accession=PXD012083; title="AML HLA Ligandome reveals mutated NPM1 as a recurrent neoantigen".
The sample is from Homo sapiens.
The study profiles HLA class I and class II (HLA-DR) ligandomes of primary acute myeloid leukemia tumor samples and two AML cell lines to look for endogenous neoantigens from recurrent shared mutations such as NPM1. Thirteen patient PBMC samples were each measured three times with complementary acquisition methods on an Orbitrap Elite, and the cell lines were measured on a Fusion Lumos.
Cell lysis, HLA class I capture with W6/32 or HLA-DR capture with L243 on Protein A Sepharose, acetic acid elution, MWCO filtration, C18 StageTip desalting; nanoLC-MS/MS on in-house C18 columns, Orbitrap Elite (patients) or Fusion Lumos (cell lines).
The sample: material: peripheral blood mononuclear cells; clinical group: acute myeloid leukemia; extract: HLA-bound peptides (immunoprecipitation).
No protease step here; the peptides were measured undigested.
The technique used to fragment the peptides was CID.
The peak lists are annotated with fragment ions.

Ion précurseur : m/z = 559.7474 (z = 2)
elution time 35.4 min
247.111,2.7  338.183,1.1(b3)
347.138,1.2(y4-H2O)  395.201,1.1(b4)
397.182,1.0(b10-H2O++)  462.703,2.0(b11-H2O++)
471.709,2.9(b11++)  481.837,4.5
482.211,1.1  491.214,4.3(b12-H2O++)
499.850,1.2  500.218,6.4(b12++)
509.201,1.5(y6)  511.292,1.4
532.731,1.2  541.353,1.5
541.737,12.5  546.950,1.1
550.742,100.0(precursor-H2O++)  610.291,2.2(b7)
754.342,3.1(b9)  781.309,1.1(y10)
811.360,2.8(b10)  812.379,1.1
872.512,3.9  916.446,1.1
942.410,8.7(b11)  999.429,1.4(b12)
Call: HSLGGGTGSGMGT
Confidence in the match: 0.99
Also possible: none found
Precursor mass error: -1.8 ppm; Intensity explained: 81%; Backbone bonds with an ion: 7 of 12; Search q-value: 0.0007; Measured neutral mass: 1117.480 Da